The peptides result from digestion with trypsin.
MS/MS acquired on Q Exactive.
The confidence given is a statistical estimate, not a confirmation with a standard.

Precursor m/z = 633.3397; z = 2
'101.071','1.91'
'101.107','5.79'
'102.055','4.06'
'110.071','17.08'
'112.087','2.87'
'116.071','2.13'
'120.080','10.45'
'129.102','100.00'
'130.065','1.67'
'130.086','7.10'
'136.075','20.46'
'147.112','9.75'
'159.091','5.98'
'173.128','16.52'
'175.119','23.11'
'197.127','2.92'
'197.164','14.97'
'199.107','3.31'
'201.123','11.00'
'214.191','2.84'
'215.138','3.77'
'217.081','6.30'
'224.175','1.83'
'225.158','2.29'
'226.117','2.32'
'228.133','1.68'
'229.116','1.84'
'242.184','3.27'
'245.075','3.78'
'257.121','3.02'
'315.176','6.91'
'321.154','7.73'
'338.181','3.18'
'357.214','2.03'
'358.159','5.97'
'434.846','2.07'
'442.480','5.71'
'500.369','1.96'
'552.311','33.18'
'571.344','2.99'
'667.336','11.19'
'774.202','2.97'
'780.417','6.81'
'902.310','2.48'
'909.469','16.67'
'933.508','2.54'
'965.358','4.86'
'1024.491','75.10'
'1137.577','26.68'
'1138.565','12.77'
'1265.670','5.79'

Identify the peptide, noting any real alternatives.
{"KIDEIDTLYR": "99%"}

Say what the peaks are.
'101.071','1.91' ?
'101.107','5.79' a1
'102.055','4.06' imm E
'110.071','17.08' ?
'112.087','2.87' imm R-NH3
'116.071','2.13' ?
'120.080','10.45' ?
'129.102','100.00' ?
'130.065','1.67' ?
'130.086','7.10' ?
'136.075','20.46' imm Y
'147.112','9.75' ?
'159.091','5.98' ?
'173.128','16.52' ?
'175.119','23.11' y1
'197.127','2.92' TL-H2O internal
'197.164','14.97' ?
'199.107','3.31' ?
'201.123','11.00' ID-CO internal
'214.191','2.84' a2
'215.138','3.77' TL internal
'217.081','6.30' DT internal
'224.175','1.83' b2-H2O
'225.158','2.29' b2-NH3
'226.117','2.32' ?
'228.133','1.68' ?
'229.116','1.84' ID internal
'242.184','3.27' b2
'245.075','3.78' DE internal
'257.121','3.02' ?
'315.176','6.91' ?
'321.154','7.73' y2-NH3
'338.181','3.18' y2
'357.214','2.03' b3
'358.159','5.97' IDE internal
'434.846','2.07' ?
'442.480','5.71' ?
'500.369','1.96' ?
'552.311','33.18' y4
'571.344','2.99' ?
'667.336','11.19' y5
'774.202','2.97' ?
'780.417','6.81' y6
'902.310','2.48' ?
'909.469','16.67' y7
'933.508','2.54' ?
'965.358','4.86' ?
'1024.491','75.10' y8
'1137.577','26.68' y9
'1138.565','12.77' ?
'1265.670','5.79' precursor

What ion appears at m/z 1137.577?
For m/z 1137.577, the assignment is y9: the last 9 residues (IDEIDTLYR), charge 1+.

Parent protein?
Uncharacterized protein (HMPREF9195_00840, A0AA87NSV0, Treponema medium), residues 140 to 149.

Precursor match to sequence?
Error -1.2 ppm vs. calculated m/z 633.3404.